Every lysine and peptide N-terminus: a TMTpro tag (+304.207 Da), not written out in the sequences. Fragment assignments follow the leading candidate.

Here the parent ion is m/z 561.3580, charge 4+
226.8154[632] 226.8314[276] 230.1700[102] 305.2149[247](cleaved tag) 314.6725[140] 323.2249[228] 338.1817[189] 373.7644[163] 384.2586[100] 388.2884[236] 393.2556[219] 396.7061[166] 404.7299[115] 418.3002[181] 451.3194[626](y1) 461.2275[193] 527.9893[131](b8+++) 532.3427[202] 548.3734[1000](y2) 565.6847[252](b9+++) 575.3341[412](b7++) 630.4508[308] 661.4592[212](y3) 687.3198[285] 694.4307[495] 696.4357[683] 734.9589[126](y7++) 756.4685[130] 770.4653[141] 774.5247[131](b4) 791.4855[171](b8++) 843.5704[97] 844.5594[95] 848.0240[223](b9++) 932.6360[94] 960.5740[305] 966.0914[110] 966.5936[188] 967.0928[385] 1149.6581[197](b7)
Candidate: RTLVPYDKIPK
Confidence in the match: 99%
Mods: only the fixed ones | Molecular formula: C86[13C]21H179N19[15N]6O25 | Theoretical neutral mass: 2241.4031 Da | Precursor mass error: -0.1 ppm | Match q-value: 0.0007

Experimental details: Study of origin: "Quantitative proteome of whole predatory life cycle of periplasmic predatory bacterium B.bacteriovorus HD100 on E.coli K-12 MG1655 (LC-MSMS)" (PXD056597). Sample species: Bdellovibrio bacteriovorus HD100. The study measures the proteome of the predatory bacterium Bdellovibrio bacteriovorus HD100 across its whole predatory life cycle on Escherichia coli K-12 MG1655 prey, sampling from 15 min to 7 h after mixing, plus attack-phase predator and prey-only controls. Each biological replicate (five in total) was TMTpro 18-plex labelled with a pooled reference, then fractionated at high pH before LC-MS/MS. Conditions of this sample: strain: HD100 and K-12 MG1655; material: cell pellet; genotype: wild type; medium: Ca/HEPES buffer. Proteins were proteolysed with trypsin. Spectra from Orbitrap Fusion Lumos.